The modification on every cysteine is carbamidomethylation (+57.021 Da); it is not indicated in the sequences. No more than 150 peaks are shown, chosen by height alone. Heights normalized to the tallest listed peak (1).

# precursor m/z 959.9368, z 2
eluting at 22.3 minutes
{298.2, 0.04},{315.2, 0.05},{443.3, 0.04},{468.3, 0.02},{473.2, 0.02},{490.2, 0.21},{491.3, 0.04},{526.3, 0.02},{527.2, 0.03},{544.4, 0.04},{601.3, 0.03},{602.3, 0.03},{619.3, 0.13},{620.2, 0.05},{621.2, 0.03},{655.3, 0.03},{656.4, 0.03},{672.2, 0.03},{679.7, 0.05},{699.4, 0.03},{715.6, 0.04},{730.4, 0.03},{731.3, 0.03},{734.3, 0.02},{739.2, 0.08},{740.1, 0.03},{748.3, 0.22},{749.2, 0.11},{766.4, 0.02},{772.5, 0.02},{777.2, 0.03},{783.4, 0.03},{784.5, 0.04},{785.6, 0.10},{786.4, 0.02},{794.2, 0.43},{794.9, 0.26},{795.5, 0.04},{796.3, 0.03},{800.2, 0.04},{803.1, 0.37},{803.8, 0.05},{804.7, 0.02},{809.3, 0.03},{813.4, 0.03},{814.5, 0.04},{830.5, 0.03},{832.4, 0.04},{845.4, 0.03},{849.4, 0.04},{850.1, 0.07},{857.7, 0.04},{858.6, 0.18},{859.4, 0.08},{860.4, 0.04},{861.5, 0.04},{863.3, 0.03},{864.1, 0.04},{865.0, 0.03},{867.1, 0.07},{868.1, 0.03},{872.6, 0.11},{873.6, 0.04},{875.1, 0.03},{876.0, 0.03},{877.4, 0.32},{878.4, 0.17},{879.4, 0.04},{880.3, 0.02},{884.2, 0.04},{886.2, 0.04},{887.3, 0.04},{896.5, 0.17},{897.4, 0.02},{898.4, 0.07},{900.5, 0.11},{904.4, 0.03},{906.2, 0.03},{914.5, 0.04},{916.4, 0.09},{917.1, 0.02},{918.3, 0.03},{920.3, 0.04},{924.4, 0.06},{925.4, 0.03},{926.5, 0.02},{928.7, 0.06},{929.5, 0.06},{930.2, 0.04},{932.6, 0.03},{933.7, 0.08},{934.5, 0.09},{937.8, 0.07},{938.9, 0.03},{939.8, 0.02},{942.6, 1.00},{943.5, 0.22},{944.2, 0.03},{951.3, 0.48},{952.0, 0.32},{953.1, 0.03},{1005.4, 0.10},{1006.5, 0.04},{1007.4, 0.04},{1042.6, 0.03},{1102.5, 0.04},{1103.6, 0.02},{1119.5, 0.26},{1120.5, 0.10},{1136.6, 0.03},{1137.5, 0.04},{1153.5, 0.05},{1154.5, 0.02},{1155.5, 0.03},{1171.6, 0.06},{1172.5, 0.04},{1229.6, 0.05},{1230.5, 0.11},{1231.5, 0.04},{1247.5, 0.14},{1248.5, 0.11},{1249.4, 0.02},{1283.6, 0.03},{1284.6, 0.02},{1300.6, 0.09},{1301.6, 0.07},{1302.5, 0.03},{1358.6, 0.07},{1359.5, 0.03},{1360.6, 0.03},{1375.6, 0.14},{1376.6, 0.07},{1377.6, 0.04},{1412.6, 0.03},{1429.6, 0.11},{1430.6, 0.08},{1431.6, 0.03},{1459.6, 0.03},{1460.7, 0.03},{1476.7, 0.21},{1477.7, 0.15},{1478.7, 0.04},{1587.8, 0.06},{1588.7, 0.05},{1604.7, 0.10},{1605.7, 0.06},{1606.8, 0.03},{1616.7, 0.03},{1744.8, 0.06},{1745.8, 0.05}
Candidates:
1. WQQTQQNKEEEWER (firm, 99%)
Elemental formula: C82H119N25O29 | Calculated monoisotopic mass: 1917.8606 Da | Precursor mass error: -0.8 ppm | Explained intensity: 48% | Precursor neutral mass: 1917.859 Da
Annotation:
| m/z | ion |
|---|---|
| 951.3 | p-H2O^2 |
| 803.1 | y12^2 |
| 877.4 | y6 |
| 1119.5 | y8 |
| 748.3 | y5 |
| 1476.7 | y11 |
| 490.2 | y3 |
| 878.4 | y6+i |
| 896.5 | b7-H2O |
| 1477.7 | y11+i |
| 1375.6 | y10 |
| 1247.5 | y9 |
| 619.3 | y4 |
| 1248.5 | y9+i |
| 1429.6 | b11 |
| 1230.5 | y9-NH3 |
| 749.2 | y5+i |
| 1120.5 | y8+i |
| 1005.4 | y7 |
| 1604.7 | y12 |
| 1300.6 | b10 |
| 739.2 | y11^2 |
| 1430.6 | b11+i |
| 1301.6 | b10+i |
| 1376.6 | y10+i |
| 1358.6 | y10-NH3 |
| 1605.7 | y12+i |
| 1171.6 | b9 |
| 1744.8 | b13 |
| 1745.8 | b13+i |
| 1153.5 | b9-H2O |
| 620.2 | y4+i |
| 315.2 | b2 |
| 1229.6 | y9-H2O |
| 1006.5 | y7+i |
| 1102.5 | y8-NH3 |
| 298.2 | b2-NH3 |
| 1172.5 | b9+i |
| 1231.5 | y9-NH3+i |
| 914.5 | b7 |
| 443.3 | b3 |
| 544.4 | b4 |
| 491.3 | y3+i |
| 783.4 | b6-NH3 |
| 1459.6 | y11-NH3 |
| 602.3 | y4-NH3 |
| 731.3 | y5-NH3 |
| 1412.6 | b11-NH3 |
| 655.3 | b5-NH3 |
| 1460.7 | y11-NH3+i |
| 1042.6 | b8 |
| 1359.5 | y10-NH3+i |
| 672.2 | b5 |
| 527.2 | b4-NH3 |
| 601.3 | y4-H2O |
| 1283.6 | b10-NH3 |
| 1103.6 | y8-NH3+i |
| 526.3 | b4-H2O |
| 1284.6 | b10-NH3+i |

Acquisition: Synthetic tryptic peptides representing human proteins were made in pools of about 1,000 peptides and measured by LC-MS/MS. Runs differ by peptide pool and by fragmentation method (HCD, CID, ETD, EThCD), to build a spectral library for deep-learning spectrum prediction. Conditions of this sample: run type: standard; material: synthetic tryptic peptide pool. MS instrument: Orbitrap Fusion ETD | fragmentation: CID. Fragment masses are of low resolution, good to about 0.5 m/z. Source: synthetic peptides.